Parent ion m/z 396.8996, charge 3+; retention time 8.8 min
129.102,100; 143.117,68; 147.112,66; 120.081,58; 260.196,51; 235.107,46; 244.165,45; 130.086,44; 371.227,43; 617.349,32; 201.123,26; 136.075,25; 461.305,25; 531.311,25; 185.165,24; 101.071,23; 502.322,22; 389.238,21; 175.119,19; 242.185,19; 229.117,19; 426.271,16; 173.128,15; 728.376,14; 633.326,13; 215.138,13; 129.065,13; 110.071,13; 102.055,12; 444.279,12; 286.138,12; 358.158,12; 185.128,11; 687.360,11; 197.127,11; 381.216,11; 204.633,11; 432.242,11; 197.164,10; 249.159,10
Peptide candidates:
* KITTQDIELK (confidence 99%)
Mods: none
Molecular formula: C52H93N13O18
Precursor mass error: +0.7 ppm
Intensity explained: 48%
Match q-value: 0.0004
Measured neutral mass: 1187.677 Da
Residues the ladder does not order: K1-I2
Peak identities:
129.102,100 "y(1)-H2O"; 143.117,68 "unassigned"; 147.112,66 "y(1)"; 120.081,58 "unassigned"; 260.196,51 "y(2)"; 235.107,46 "unassigned"; 244.165,45 "unassigned"; 130.086,44 "y(1)-NH3"; 371.227,43 "y(3)-H2O"; 617.349,32 "y(5)"; 201.123,26 "unassigned"; 136.075,25 "unassigned"; 461.305,25 "unassigned"; 531.311,25 "unassigned"; 185.165,24 "unassigned"; 101.071,23 "imm. Q"; 502.322,22 "y(4)"; 389.238,21 "y(3)"; 175.119,19 "unassigned"; 242.185,19 "b(2)"; 229.117,19 "unassigned"; 426.271,16 "b(4)-H2O"; 173.128,15 "unassigned"; 728.376,14 "y(6)-NH3"; 633.326,13 "unassigned"; 215.138,13 "unassigned"; 129.065,13 "unassigned"; 110.071,13 "unassigned"; 102.055,12 "imm. E"; 444.279,12 "b(4)"; 286.138,12 "unassigned"; 358.158,12 "int DIE"; 185.128,11 "unassigned"; 687.360,11 "b(6)"; 197.127,11 "unassigned"; 381.216,11 "unassigned"; 204.633,11 "unassigned"; 432.242,11 "unassigned"; 197.164,10 "unassigned"; 249.159,10 "unassigned"

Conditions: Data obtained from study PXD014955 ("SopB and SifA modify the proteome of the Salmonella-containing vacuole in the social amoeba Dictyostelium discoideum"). Organisms in this study: Dictyostelium discoideum and Salmonella enterica subsp. enterica serovar Typhimurium str. 14028S. Protease used: trypsin. Fragmentation by HCD; spectra measured on Q Exactive.